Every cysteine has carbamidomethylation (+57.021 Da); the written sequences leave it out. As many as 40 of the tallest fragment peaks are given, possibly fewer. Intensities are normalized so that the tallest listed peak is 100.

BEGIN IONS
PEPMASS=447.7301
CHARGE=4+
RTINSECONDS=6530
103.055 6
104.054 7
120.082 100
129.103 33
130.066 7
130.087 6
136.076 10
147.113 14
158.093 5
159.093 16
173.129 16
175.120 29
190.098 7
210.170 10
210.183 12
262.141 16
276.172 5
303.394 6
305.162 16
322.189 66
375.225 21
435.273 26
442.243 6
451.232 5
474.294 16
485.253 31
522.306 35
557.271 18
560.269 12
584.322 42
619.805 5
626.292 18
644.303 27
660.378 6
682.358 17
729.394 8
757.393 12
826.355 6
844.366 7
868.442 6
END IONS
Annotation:
- 175.120: y1
- 322.189: y2
- 435.273: y3
- 522.306: y4
- 557.271: y9^2+
- 276.172: b2
- 451.232: b7^2+
- 560.269: b9^2+
- 158.093: y1-NH3
- 305.162: y2-NH3
- 104.054: M immonium
- 120.082: F immonium
First choice: FKENRPEMSFSIFR - 0.99
Mods: none | Elemental formula: C81H122N22O22S | Backbone bonds with an ion: 8 of 13 | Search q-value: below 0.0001 | Source protein: SAM50-like protein CG7639 (CG7639, Q9V784) | Residues: 164-177 | Order taken from the database: F1-K2, E3-R5, P6-E7, M8-S9

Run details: Material from Drosophila melanogaster was analysed. The protein sample was treated with trypsin for digestion. Acquired with HCD fragmentation.